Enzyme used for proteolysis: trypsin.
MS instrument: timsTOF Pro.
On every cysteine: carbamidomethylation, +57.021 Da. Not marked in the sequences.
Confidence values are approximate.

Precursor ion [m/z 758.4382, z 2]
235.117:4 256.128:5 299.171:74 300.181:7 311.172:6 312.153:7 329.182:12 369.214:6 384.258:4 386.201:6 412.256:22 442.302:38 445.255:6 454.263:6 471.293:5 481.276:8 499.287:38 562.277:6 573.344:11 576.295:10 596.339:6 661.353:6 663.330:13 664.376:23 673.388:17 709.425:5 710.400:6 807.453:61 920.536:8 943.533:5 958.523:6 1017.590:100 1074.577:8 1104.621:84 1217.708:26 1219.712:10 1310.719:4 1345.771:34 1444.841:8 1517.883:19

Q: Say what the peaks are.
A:
- 442.302: y4
- 573.344: y5 +M
- 710.400: y6 +H
- 807.453: y7 +P
- 920.536: y8 +L
- 1017.590: y9 +P
- 1104.621: y10 +S
- 1217.708: y11 +I
- 1345.771: y12 +Q
- 673.388: y12++
- 1444.841: y13 +V
- 299.171: b3 +AVQ
- 412.256: b4 +I
- 499.287: b5 +S
- 596.339: b6 +P
- 709.425: b7 +L
- 943.533: b9 +PH
- 1074.577: b10 +M
- 664.376: y12-H2O++
- 481.276: b5-H2O
- 384.258: a4
- 471.293: a5
- 235.117: int(PH)
- 311.172: int(QIS-H2O)
- 329.182: int(QIS)
- 445.255: int(PLPH)
- 562.277: int(PHMPV)
- 576.295: int(PLPHM)
- 661.353: int(PHMPVV)

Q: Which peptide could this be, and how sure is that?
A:
1. AVQISPLPHMPVVK: 99%

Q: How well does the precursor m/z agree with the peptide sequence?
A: With a calculated m/z of 758.4394, the error comes to -1.6 ppm.

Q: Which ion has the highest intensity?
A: That's y9 at m/z 1017.590, in other words the last 9 residues (PLPHMPVVK), charge 1+.